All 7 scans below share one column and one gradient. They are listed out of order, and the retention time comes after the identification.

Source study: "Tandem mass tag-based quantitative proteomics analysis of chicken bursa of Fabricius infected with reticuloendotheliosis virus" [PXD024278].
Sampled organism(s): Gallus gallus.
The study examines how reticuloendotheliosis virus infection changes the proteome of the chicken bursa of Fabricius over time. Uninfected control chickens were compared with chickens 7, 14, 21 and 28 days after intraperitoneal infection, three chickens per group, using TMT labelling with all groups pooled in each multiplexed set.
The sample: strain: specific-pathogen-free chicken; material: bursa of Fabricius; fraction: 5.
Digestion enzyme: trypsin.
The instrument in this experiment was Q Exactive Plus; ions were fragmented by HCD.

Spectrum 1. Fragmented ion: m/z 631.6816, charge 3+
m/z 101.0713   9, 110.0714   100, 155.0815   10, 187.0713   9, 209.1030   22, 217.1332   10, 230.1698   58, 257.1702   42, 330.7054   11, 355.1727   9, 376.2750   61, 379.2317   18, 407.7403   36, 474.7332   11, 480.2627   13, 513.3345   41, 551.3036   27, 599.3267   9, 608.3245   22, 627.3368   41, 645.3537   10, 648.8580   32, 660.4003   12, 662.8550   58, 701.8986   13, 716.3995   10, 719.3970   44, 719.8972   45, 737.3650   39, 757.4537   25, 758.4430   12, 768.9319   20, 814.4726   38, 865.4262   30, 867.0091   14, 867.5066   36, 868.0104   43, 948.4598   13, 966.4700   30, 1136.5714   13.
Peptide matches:
- (+229.16)-SYAGEQTLGPFHK(+229.16) (very high, 99%)
Fragment ions: y1 at 376.2750, y2 at 513.3345, y2^2 at 257.1702, y3 at 660.4003, y3^2 at 330.7054, y4 at 757.4537, y4^2 at 379.2317, y5 at 814.4726, y5^2 at 407.7403, b2 at 480.2627, b3 at 551.3036, b4 at 608.3245, b5 at 737.3650, b6 at 865.4262, b7 at 966.4700, b9 at 1136.5714, y10-H2O^2 at 662.8550, b7-H2O at 948.4598, GP internal at 155.0815, GE internal at 187.0713, imm Q at 101.0713, imm H at 110.0714, whole tag at 230.1698
Retention time: 20.5 min

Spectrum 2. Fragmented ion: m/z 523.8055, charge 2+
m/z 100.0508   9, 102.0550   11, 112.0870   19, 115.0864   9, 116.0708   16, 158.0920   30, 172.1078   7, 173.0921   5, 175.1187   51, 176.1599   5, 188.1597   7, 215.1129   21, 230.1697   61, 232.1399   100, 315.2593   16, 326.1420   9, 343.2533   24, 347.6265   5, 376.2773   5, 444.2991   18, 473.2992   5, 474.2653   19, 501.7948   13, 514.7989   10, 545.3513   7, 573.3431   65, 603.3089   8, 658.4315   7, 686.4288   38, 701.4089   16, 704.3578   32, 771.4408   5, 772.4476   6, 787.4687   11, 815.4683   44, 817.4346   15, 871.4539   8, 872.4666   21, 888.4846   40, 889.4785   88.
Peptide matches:
- (+229.16)-LTELEGR (very high, 99%)
Fragment ions: y1 at 175.1187, y2 at 232.1399, y4 at 474.2653, y5 at 603.3089, y6 at 704.3578, b1 at 343.2533, b2 at 444.2991, b3 at 573.3431, b4 at 686.4288, b5 at 815.4683, y1-NH3 at 158.0920, y2-NH3 at 215.1129, a1 at 315.2593, a3 at 545.3513, a4 at 658.4315, p-H2O^2 at 514.7989, imm E at 102.0550, imm R-NH3 at 112.0870, whole tag at 230.1697
Retention time: 18.0 min

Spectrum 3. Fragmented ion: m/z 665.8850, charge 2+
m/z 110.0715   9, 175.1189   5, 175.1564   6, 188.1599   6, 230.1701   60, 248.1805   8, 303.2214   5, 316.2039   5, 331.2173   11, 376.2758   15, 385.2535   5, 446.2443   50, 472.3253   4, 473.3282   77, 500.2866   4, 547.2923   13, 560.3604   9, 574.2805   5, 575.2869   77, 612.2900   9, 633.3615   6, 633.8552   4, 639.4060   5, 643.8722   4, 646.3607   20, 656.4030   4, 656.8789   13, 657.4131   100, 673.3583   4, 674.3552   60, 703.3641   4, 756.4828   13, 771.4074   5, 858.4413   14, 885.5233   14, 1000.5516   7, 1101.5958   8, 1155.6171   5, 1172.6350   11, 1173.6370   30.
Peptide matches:
- (+229.16)-TDEVPSPK(+229.16) (very high, 99%)
Fragment ions: y1 at 376.2758, y2 at 473.3282, y3 at 560.3604, y4 at 657.4131, y5 at 756.4828, y6 at 885.5233, y7 at 1000.5516, b1 at 331.2173, b2 at 446.2443, b3 at 575.2869, b4 at 674.3552, b5 at 771.4074, b6 at 858.4413, y4-H2O at 639.4060, a1 at 303.2214, a3 at 547.2923, a4 at 646.3607, p-H2O^2 at 656.8789, whole tag at 230.1701
Retention time: 15.2 min

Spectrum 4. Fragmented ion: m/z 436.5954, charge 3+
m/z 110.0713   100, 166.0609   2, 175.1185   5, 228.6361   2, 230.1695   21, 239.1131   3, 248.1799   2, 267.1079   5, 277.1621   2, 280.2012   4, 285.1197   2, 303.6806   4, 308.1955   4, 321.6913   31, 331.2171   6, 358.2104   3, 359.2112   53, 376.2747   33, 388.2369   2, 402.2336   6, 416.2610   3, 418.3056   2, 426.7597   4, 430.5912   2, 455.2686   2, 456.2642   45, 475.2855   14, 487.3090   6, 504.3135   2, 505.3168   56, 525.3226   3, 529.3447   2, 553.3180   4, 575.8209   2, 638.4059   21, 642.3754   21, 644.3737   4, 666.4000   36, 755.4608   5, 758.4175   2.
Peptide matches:
- (+229.16)-EPPLHEK(+229.16) (very high, 99%)
Fragment ions: y1 at 376.2747, y2 at 505.3168, y3 at 642.3754, y3^2 at 321.6913, y4 at 755.4608, y5^2 at 426.7597, y6^2 at 475.2855, b1 at 359.2112, b2 at 456.2642, b3 at 553.3180, b4 at 666.4000, b5^2 at 402.2336, y2-H2O at 487.3090, a1 at 331.2171, a3 at 525.3226, a4 at 638.4059, p-H2O^3 at 430.5912, HE-CO internal at 239.1131, HE internal at 267.1079, PPL internal at 308.1955, imm H at 110.0713, whole tag at 230.1695
Retention time: 12.6 min

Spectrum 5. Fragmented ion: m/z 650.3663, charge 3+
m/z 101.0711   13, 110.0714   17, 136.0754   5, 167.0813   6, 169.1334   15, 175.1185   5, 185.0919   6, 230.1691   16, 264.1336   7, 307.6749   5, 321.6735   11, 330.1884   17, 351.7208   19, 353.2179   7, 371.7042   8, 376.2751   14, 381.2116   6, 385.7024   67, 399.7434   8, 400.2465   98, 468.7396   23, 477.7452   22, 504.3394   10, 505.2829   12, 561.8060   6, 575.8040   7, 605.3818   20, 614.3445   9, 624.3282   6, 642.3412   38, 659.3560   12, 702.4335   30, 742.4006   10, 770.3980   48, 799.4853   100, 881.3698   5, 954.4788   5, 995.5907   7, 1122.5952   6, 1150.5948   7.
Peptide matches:
- (+229.16)-STSHQPSPVPPTQK(+229.16) (very high, 99%)
Fragment ions: y1 at 376.2751, y3 at 605.3818, y4 at 702.4335, y4^2 at 351.7208, y5 at 799.4853, y5^2 at 400.2465, b3 at 505.2829, b4 at 642.3412, b4^2 at 321.6735, b5 at 770.3980, b5^2 at 385.7024, b7 at 954.4788, b7^2 at 477.7452, b9 at 1150.5948, b9^2 at 575.8040, b10^2 at 624.3282, b7-H2O^2 at 468.7396, a4 at 614.3445, a5 at 742.4006, PS-H2O internal at 167.0813, PS internal at 185.0919, PSPV internal at 381.2116, imm Q at 101.0711, imm H at 110.0714, whole tag at 230.1691
Retention time: 12.3 min

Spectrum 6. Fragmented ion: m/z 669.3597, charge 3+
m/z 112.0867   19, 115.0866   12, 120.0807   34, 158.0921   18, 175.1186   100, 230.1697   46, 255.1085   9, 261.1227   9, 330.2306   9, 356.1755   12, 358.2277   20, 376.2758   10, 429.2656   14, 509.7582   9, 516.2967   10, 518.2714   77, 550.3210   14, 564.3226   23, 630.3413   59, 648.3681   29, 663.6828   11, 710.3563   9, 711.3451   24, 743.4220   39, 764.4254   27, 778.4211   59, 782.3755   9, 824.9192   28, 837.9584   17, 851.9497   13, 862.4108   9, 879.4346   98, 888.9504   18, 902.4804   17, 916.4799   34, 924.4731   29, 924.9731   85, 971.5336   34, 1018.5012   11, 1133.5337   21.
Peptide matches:
- (+229.16)-QASNLIDRPAPYFER (very high, 99%)
Fragment ions: y1 at 175.1186, y5 at 711.3451, y5^2 at 356.1755, y6 at 782.3755, y7 at 879.4346, y8^2 at 518.2714, y14^2 at 824.9192, b1 at 358.2277, b2 at 429.2656, b3 at 516.2967, b4 at 630.3413, b5 at 743.4220, b7 at 971.5336, b8^2 at 564.3226, b10^2 at 648.3681, b12^2 at 778.4211, b13^2 at 851.9497, b14^2 at 916.4799, y1-NH3 at 158.0921, y7-NH3 at 862.4108, y8-NH3 at 1018.5012, y8-NH3^2 at 509.7582, y9-NH3 at 1133.5337, a1 at 330.2306, p-NH3^3 at 663.6828, PY internal at 261.1227, imm R-NH3 at 112.0867, imm F at 120.0807, whole tag at 230.1697
Retention time: 20.7 min

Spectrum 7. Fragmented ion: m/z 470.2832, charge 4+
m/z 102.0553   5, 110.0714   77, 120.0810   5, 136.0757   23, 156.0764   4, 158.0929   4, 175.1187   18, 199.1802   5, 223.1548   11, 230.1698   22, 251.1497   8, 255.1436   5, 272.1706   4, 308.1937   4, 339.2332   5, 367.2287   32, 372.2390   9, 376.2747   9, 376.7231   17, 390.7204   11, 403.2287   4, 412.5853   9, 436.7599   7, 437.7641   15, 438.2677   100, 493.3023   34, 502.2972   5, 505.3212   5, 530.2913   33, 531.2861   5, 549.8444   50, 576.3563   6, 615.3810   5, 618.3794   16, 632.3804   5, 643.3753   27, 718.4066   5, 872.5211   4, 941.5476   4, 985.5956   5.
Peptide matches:
- (+229.16)-HYLHLIENK(+229.16)PR (very high, 99%)
Fragment ions: y1 at 175.1187, y2 at 272.1706, y4^2 at 372.2390, y5 at 872.5211, y5^2 at 436.7599, y6 at 985.5956, y6^2 at 493.3023, y7^2 at 549.8444, y8^2 at 618.3794, y8^3 at 412.5853, b1 at 367.2287, b2 at 530.2913, b3 at 643.3753, b4^2 at 390.7204, y1-NH3 at 158.0929, y2-NH3 at 255.1436, a1 at 339.2332, a2 at 502.2972, a3 at 615.3810, LH-CO internal at 223.1548, LH internal at 251.1497, imm E at 102.0553, imm H at 110.0714, imm Y at 136.0757, whole tag at 230.1698
Retention time: 15.5 min